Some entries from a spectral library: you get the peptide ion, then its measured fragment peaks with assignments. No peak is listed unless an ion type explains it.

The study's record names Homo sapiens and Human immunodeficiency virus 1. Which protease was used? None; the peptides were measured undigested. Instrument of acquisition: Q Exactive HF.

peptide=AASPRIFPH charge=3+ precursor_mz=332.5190
70.065;73% "P immonium" | 86.096;17% "L/I immonium" | 110.071;33% "H immonium" | 115.086;70% "a2" | 143.081;34% "b2" |
156.076;46% "y1" | 235.118;25% "y2-H2O" | 253.129;28% "y2" | 766.435;58% "y6" | 853.465;100% "y7" |
906.492;35% "y8-H2O" | 924.502;44% "y8"
Certainty: 0.99

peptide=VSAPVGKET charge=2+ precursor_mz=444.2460
159.112;9% "a2" | 169.097;24% "b2-H2O" | 187.107;9% "b2" | 240.133;21% "b3-H2O" | 382.244;9% "int. PVGK" |
434.224;9% "y4" | 493.276;6% "b6-H2O" | 511.286;7% "b6" | 533.292;8% "y5" | 630.344;100% "y6" |
701.381;30% "y7" | 788.413;10% "y8"
Certainty: 0.99

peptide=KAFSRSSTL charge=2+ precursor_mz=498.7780
74.060;2% "T immonium" | 84.081;84% "K-NH3 immonium" | 86.096;6% "L/I immonium" | 101.107;6% "a1" | 120.081;2% "F immonium" |
132.102;4% "y1" | 182.129;3% "b2-H2O" | 183.113;7% "b2-NH3" | 200.139;6% "b2" | 233.149;3% "y2" |
424.224;2% "b8-H2O 2+" | 433.229;4% "b8 2+" | 489.771;4% "precursor-H2O 2+" | 650.345;11% "y6" | 747.375;2% "b7-NH3" |
764.403;3% "b7" | 797.413;43% "y7" | 848.422;3% "b8-NH3" | 850.440;2% "y8-H2O" | 868.450;51% "y8" |
996.545;100% "precursor"
Certainty: 0.99

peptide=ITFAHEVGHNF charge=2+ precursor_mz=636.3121
110.071;49% "H immonium" | 120.081;55% "F immonium" | 166.086;12% "y1" | 187.144;27% "a2" | 197.128;15% "b2-H2O" |
215.139;27% "b2" | 263.102;24% "y2-NH3" | 280.129;27% "y2" | 344.196;31% "b3-H2O" | 474.209;16% "y4" |
553.772;28% "b10 2+" | 573.277;17% "y5" | 699.345;17% "b6" | 702.320;16% "y6" | 839.378;56% "y7" |
855.435;16% "b8" | 892.404;34% "y8-H2O" | 910.414;39% "y8" | 964.499;59% "a9" | 992.492;53% "b9" |
1057.482;65% "y9" | 1158.534;45% "y10" | 1271.616;100% "precursor"
Certainty: 0.99

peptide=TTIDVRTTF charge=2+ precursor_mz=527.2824
74.060;15% "a1" | 86.096;100% "L/I immonium" | 120.081;61% "F immonium" | 166.086;52% "y1" | 175.107;26% "a2" |
185.092;12% "b2-H2O" | 187.144;14% "int. TI-CO" | 203.102;27% "b2" | 215.139;7% "int. TI" | 298.175;5% "b3-H2O" |
524.281;6% "y4" | 623.350;25% "y5" | 738.376;36% "y6" | 851.460;22% "y7"
Certainty: 0.99